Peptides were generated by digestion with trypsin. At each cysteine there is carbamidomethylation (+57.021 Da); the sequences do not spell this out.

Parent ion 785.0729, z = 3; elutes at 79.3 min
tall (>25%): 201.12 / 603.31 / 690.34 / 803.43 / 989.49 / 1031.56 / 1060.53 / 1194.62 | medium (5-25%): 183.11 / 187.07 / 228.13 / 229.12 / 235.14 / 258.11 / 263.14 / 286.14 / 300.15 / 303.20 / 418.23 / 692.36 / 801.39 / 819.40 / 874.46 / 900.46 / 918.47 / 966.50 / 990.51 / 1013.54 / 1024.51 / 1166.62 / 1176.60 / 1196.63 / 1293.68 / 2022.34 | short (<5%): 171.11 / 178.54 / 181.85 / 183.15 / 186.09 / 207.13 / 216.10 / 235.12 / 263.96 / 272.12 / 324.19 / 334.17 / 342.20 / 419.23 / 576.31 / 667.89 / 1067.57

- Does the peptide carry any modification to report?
  Negative.

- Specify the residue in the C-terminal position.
  Lysine (K)

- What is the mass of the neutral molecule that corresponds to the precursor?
  That works out to 2352.197 Da: (m/z − 1.00728) × 3.

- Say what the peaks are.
  303.20	y3
418.23	y4
603.31	y6
690.34	y7
803.43	y8
874.46	y9
989.49	y10
1060.53	y11
229.12	b2
342.20	b3
819.40	b7
918.47	b8
1031.56	b9
1194.62	b10
1293.68	b11
324.19	b3-H2O
801.39	b7-H2O
900.46	b8-H2O
1013.54	b9-H2O
1176.60	b10-H2O
201.12	a2
1166.62	a10
171.11	int VA
186.09	int GQ
187.07	int AD
207.13	int PH-CO
228.13	int LN
235.12	int PH
235.14	int YV-CO
258.11	int ADA
263.14	int YV
286.14	int VAD
300.15	int DAL
334.17	int YVA
576.31	int PHEVL

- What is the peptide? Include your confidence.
  EVLNPHEVLYVADALSGQDGVK, 99%

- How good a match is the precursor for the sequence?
  By calculation the m/z is 785.0727, which means an error of +0.3 ppm.

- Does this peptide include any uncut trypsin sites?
  It has none.

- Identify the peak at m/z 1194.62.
  The m/z 1194.62 peak is b10, meaning the first 10 residues (EVLNPHEVLY), charge 1+.

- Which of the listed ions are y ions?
  y3, y4, y6, y7, y8, y9, y10 and y11.